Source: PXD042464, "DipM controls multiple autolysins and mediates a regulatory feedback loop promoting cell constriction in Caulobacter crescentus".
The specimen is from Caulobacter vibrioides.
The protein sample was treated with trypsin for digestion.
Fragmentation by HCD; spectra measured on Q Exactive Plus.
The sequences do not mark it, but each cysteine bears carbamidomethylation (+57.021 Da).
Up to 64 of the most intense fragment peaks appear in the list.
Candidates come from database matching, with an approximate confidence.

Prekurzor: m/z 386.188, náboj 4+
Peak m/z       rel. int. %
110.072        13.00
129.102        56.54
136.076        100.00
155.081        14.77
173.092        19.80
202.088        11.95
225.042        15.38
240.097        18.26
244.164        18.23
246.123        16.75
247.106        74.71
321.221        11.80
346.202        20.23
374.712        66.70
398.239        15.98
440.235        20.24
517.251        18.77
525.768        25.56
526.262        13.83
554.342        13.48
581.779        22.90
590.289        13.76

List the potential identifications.
1. QYAEGNMGHRPGPK	99%

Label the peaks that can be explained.
- immonium H, 110.07
- y1-H2O, 129.10
- immonium Y, 136.08
- internal-PG, 155.08
- y2, 244.16
- y6++, 346.20
- y7++, 374.71
- y4, 398.24
- y8++, 440.24
- y10-NH3++, 517.25
- y10++, 525.77
- y5, 554.34
- y11-NH3++, 581.78
- y11++, 590.29